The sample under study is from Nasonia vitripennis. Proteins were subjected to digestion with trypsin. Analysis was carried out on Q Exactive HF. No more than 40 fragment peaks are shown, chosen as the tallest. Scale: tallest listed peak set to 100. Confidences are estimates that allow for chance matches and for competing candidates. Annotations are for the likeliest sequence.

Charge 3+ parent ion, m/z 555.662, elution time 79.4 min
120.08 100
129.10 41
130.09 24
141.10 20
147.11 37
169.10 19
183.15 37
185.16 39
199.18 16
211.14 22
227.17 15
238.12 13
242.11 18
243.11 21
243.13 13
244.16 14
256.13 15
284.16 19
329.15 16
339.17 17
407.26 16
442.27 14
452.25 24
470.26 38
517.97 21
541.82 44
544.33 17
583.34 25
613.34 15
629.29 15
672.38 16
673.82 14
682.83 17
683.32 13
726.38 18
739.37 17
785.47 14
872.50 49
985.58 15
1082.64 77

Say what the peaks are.
| m/z | ion |
|---|---|
| 120.08 | imm(F) |
| 129.10 | y1-H2O |
| 130.09 | y1-NH3 |
| 141.10 | int(PA-CO) |
| 147.11 | y1 |
| 169.10 | int(PA) |
| 183.15 | a2 |
| 211.14 | b2 |
| 238.12 | int(PAS-H2O) |
| 256.13 | int(PAS) |
| 407.26 | y3 |
| 442.27 | a5 |
| 452.25 | b5-H2O |
| 470.26 | b5 |
| 517.97 | y14^3 |
| 541.82 | y9^2 |
| 544.33 | y4 |
| 583.34 | b6 |
| 672.38 | y5 |
| 785.47 | y6 |
| 872.50 | y7 |
| 985.58 | y8 |
| 1082.64 | y9 |

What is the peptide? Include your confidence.
LPASTLPLSLQHFLK [confident, 99%]